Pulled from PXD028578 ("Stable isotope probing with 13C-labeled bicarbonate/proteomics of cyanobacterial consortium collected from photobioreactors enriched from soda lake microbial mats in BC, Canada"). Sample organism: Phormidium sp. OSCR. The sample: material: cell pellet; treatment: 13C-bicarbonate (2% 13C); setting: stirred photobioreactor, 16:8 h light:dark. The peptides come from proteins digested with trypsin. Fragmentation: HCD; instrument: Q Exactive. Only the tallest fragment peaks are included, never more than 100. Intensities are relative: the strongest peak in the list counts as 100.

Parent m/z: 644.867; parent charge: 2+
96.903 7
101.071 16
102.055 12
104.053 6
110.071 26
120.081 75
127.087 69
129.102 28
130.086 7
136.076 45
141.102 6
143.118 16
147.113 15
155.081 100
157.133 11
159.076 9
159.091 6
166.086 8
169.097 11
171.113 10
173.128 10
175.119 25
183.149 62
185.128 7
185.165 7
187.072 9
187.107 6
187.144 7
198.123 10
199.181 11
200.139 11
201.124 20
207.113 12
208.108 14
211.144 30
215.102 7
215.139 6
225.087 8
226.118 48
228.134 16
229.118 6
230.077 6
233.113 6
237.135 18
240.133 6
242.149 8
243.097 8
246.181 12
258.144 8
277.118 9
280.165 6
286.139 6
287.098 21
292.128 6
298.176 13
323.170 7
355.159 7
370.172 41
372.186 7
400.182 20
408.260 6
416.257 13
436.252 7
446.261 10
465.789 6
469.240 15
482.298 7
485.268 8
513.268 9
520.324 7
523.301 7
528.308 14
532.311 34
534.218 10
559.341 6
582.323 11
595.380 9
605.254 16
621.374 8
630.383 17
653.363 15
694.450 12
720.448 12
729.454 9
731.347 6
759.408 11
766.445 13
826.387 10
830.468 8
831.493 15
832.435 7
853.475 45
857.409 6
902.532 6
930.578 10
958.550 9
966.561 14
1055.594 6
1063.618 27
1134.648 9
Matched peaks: 110.071 imm H, 127.087 a(2), 155.081 b(2), 198.123 a(3), 208.108 b(3)-H2O, 215.102 y(2)-H2O, 226.118 b(3), 233.113 y(2), 280.165 int. PLS-H2O, 298.176 int. PLS, 323.170 b(4), 370.172 y(3), 408.260 a(5), 436.252 b(5), 469.240 y(4), 482.298 int. PLSLA, 523.301 y(10)-H2O^2+, 532.311 y(10)^2+, 582.323 y(5), 595.380 int. PLSLAL, 653.363 y(6), 766.445 y(7), 853.475 y(8), 966.561 y(9), 1063.618 y(10), 1134.648 y(11)
First choice: GPAPLSLALVHVD (99%)
Molecular formula: C59H97N15O17
Calculated monoisotopic mass: 1287.7187 Da
Explained intensity: 38%
Cleavages seen: 10 of 12
Precursor neutral mass: 1287.719 Da